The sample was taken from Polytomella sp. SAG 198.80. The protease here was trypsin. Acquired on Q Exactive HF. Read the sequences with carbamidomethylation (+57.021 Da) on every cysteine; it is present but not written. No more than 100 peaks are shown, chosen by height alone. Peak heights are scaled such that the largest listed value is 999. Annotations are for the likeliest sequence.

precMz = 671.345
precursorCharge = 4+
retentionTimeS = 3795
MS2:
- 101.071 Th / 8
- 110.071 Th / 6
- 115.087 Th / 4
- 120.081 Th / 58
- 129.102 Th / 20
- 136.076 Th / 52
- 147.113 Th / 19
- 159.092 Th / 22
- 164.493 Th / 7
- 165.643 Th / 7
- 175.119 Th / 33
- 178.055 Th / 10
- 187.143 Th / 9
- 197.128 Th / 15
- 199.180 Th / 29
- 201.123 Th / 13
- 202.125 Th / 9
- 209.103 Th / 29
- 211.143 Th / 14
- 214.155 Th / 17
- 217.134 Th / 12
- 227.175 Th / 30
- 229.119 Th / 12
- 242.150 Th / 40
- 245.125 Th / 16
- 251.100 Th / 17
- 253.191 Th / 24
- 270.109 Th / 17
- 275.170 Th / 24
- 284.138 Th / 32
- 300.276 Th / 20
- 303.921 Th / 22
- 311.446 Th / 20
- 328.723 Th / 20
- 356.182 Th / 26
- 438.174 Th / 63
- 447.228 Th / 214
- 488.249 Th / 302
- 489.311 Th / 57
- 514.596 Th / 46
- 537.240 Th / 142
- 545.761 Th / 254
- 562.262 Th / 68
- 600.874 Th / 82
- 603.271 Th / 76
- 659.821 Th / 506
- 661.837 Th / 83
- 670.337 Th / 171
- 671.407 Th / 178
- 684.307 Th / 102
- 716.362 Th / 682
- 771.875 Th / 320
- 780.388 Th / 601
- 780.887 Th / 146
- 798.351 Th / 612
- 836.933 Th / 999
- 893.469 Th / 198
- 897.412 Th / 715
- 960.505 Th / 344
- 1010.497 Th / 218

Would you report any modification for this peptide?
The answer is no.

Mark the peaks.
175.119 y1
447.228 y4
562.262 y5
488.249 y9++
545.761 y10++
603.271 y11++
659.821 y12++
716.362 y13++
780.388 y14++
836.933 y15++
893.469 y16++
209.103 b2
438.174 b4
537.240 b5
684.307 b6
798.351 b7
897.412 b8
1010.497 b9
771.875 y14-NH3++
199.180 int(LL-CO)
201.123 int(VT)
214.155 int(LQ-CO)
227.175 int(LL)
229.119 int(LD)
242.150 int(LQ)
101.071 immonium Q
110.071 immonium H
120.081 immonium F
780.887 y14++ iso1

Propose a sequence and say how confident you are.
AHNDVFNVLLQILDDGRVTDSQGR [0.99]

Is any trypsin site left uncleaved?
1 (after R17).

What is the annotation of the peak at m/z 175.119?
m/z 175.119 = y1; the last residue (R), charge 1+.

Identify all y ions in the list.
y1, y4, y5, y9, y10, y11, y12, y13, y14, y15 and y16.